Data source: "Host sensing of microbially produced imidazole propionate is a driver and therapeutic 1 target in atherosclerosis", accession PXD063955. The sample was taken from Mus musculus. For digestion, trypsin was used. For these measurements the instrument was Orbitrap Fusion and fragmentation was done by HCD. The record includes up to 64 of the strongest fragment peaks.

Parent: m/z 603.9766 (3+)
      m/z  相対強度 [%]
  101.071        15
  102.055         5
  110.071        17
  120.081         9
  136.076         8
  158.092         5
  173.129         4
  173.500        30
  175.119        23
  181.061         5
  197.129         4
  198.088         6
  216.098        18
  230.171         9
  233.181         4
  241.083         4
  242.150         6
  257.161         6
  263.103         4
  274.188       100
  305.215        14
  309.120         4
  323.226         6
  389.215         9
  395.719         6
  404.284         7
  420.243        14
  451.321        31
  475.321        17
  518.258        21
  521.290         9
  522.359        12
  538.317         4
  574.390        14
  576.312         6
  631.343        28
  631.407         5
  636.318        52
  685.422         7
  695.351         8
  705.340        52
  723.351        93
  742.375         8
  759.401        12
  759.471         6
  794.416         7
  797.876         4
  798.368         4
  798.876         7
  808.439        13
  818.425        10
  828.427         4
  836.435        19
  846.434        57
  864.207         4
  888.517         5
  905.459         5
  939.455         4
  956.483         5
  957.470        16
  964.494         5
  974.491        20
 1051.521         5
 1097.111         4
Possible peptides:
1) (tmtpro)-DTDSLQSQIEDVR (secure)
PTMs: a TMTpro tag on the N-terminus
Chemical formula: C68[13C]7H125N19[15N]2O30
Calculated mass: 1808.9077 Da
Precursor mass error: +0.2 ppm
Intensity explained: 72%
Bond coverage: 12 of 12
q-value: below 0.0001
Order taken from the database: none
Matched peaks:
y(1): 175.119
y(2): 274.188
y(3): 389.215
y(4): 518.258
y(5): 631.343
y(6): 759.401
y(7): 846.434
y(8): 974.491
b(1): 420.243
b(2): 521.290
b(3): 636.318
b(4): 723.351
b(5): 836.435
b(6): 964.494
b(7): 1051.521
y(1)-NH3: 158.092
y(2)-NH3: 257.161
y(6)-NH3: 742.375
y(7)-H2O: 828.427
y(8)-H2O: 956.483
y(8)-NH3: 957.470
b(4)-H2O: 705.340
b(5)-H2O: 818.425
a(4): 695.351
a(5): 808.439
parent++: 905.459
internal-QS-H2O: 198.088
internal-QS: 216.098
internal-LQ: 242.150
imm Q: 101.071
imm E: 102.055
whole tag: 305.215